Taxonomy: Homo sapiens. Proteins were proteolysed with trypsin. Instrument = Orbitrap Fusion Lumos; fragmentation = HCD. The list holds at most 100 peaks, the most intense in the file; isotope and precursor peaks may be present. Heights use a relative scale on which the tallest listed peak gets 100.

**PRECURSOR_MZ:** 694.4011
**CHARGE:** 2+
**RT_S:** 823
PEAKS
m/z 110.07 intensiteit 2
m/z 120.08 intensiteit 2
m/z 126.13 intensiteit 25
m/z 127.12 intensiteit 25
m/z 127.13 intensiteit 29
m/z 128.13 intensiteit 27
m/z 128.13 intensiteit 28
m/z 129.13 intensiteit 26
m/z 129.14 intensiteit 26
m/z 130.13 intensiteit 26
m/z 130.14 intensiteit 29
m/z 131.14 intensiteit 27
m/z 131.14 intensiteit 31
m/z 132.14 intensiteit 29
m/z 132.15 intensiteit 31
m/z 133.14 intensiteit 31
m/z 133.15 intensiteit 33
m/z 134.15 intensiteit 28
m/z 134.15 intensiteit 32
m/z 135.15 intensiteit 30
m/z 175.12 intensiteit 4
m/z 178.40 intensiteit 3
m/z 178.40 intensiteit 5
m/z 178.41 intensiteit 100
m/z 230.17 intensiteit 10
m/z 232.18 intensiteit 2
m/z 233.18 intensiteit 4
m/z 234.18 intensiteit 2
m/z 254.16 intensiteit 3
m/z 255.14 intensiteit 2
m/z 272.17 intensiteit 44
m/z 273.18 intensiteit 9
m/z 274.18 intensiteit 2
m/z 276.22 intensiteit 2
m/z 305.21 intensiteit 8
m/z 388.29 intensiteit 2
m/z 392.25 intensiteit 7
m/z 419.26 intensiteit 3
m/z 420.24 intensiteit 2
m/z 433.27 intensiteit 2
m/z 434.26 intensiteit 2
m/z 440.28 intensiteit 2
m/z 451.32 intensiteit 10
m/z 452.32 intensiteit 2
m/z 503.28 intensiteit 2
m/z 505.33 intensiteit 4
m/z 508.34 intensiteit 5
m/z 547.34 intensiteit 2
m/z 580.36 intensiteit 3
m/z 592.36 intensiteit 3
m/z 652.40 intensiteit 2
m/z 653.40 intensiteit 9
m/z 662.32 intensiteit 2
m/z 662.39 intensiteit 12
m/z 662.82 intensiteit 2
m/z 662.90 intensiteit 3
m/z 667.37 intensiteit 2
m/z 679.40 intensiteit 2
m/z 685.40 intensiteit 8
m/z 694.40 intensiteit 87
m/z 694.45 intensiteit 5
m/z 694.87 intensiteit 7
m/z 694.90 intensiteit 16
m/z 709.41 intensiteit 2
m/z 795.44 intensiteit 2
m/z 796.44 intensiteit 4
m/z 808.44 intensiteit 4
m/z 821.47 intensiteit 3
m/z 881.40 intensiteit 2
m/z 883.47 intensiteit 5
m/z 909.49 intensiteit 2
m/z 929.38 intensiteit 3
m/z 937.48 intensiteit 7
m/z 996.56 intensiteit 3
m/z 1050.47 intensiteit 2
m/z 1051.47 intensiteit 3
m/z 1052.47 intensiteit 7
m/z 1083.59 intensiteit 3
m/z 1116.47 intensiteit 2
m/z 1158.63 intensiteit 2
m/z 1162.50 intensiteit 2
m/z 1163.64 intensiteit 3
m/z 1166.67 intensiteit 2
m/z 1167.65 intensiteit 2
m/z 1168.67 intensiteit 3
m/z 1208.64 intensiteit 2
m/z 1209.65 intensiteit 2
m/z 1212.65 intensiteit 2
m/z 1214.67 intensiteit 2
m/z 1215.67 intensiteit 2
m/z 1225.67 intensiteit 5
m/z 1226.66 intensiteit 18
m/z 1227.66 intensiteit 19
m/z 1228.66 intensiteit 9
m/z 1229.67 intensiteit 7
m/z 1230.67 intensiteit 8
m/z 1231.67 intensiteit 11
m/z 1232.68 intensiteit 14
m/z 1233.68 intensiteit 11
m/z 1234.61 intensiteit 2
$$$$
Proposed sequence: [TMTpro]-SLSSEEK[TMTpro]
P(correct): 90%
Modifications: a TMTpro tag on the N-terminus and a TMTpro tag on K7 | Molecular formula: C47[13C]14H104N10[15N]4O21 | Monoisotopic mass: 1386.7852 Da | Precursor error: +1.8 ppm | Intensity explained: 62% | Backbone bonds with an ion: 6 of 6 | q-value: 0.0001 | Protein match: Inhibitor of growth protein 4 (ING4, Q9UNL4) | Location: 55-61 | Order not fixed by the main ion series: none
Peak labels: 694.40 [p 2+]; 133.15 [reporter ion]; 134.15 [reporter ion]; 131.14 [reporter ion]; 132.15 [reporter ion]; 133.14 [reporter ion]; 135.15 [reporter ion]; 132.14 [reporter ion]; 127.13 [reporter ion]; 130.14 [reporter ion]; 128.13 [reporter ion]; 134.15 [reporter ion]; 128.13 [reporter ion]; 131.14 [reporter ion]; 129.13 [reporter ion]; 129.14 [reporter ion]; 130.13 [reporter ion]; 127.12 [reporter ion]; 126.13 [reporter ion]; 694.90 [p 2+ isotope]; 451.32 [y1]; 305.21 [tag ion]; 685.40 [p-H2O 2+]; 937.48 [b6]; 392.25 [b1]; 883.47 [y5]; 796.44 [y4]; 505.33 [b2]; 808.44 [b5]; 580.36 [y2]; 996.56 [y6]; 592.36 [b3]; 679.40 [b4]; 709.41 [y3]; 909.49 [a6]; 452.32 [y1 isotope]